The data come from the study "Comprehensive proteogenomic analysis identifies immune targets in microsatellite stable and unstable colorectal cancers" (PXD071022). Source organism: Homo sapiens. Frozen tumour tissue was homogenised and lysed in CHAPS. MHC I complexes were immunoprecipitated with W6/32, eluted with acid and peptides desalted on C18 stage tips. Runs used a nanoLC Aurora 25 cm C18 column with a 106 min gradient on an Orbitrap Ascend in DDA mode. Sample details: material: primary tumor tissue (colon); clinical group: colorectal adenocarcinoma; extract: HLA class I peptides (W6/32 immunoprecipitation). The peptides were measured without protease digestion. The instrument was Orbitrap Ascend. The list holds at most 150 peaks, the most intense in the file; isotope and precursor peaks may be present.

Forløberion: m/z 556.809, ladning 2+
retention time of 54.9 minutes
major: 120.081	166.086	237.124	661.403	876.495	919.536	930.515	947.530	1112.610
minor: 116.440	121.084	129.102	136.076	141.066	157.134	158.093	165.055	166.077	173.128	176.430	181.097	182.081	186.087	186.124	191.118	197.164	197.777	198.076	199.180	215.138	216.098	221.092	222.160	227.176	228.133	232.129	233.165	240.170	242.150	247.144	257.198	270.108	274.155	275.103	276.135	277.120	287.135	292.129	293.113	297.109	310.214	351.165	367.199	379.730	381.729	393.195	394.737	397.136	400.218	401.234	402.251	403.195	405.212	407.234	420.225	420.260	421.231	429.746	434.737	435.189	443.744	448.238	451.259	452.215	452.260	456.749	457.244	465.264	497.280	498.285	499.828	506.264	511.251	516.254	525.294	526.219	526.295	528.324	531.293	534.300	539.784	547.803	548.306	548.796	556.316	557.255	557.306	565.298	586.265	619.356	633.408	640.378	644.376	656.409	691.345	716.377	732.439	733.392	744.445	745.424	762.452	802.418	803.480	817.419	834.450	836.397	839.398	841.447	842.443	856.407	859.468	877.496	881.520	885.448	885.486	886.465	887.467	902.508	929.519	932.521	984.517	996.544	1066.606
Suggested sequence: KKYQLTNAF 99%
Modifications: none
Molecular formula: C52H81N13O14
Monoisotopic mass: 1111.6026 Da
Intensity explained: 65%
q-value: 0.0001
Taxon: Homo sapiens
Order not shown by the fragments: none
Fragment annotation: 1112.610 [p+], 947.530 [b8+], 120.081 [imm F], 876.495 [b7+], 166.086 [y1+], 919.536 [a8+], 237.124 [y2+], 661.403 [b5+], 136.076 [imm Y], 762.452 [b6+], 859.468 [b7-NH3+], 158.093 [internal NA-CO], 216.098 [internal TN], 457.244 [internal QLTN], 287.135 [internal TNA], 292.129 [internal YQ], 420.260 [b3+], 257.198 [b2+], 400.218 [internal LTNA], 186.087 [internal NA], 531.293 [b4-NH3+], 984.517 [y8+], 745.424 [b6-NH3+], 452.215 [y4+], 644.376 [b5-NH3+], 839.398 [y7-NH3+], 547.803 [p-H2O++], 506.264 [internal YQLT], 465.264 [b8-H2O++], 565.298 [y5+], 633.408 [a5+], 929.519 [b8-H2O+], 435.189 [y4-NH3+], 744.445 [b6-H2O+], 242.150 [internal QL], 351.165 [y3+], 429.746 [b7-H2O++], 215.138 [internal LT], 405.212 [internal YQL], 402.251 [b3-H2O+], 381.729 [b6++], 240.170 [b2-NH3+], 420.225 [internal KYQ], 877.496 [b7+ isotope], 121.084 [imm F isotope]